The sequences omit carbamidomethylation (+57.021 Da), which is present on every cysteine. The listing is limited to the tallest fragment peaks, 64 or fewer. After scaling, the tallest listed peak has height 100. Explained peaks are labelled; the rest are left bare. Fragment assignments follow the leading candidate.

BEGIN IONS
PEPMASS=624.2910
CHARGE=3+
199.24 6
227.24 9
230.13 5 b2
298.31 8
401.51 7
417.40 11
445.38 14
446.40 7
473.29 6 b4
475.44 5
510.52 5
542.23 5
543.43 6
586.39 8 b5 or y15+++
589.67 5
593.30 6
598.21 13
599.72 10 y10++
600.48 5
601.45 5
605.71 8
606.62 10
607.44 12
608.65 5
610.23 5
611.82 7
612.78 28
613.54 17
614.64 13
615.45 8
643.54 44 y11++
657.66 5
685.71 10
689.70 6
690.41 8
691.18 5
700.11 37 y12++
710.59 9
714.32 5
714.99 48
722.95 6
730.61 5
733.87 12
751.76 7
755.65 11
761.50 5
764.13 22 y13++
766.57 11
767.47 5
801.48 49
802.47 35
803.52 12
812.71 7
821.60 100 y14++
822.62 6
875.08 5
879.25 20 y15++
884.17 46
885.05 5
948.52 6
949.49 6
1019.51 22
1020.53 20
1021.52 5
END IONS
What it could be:
  NDDQLSYEGFASLFHK: 90%
PTMs: none; Calculated mass: 1869.8533 Da; Mass error: -1.2 ppm; Explained intensity: 29%; Bonds covered: 6 of 15; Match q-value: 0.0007; Neutral mass: 1869.851 Da; Residues whose order the peaks leave open: Y7-K16

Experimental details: Taxonomy: Magallana gigas. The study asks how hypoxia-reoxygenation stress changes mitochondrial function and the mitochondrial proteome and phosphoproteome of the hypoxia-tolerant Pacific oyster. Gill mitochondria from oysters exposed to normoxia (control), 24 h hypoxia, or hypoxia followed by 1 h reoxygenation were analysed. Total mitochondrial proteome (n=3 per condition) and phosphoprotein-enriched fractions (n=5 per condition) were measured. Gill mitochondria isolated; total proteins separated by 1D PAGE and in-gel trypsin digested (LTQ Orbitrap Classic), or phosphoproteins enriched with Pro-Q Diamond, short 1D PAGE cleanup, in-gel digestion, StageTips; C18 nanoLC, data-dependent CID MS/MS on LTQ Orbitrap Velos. Sample details: material: gill mitochondria; extract: phosphoprotein-enriched mitochondrial proteins. Proteolysis: trypsin. Fragment masses are of low resolution, good to about 0.5 m/z.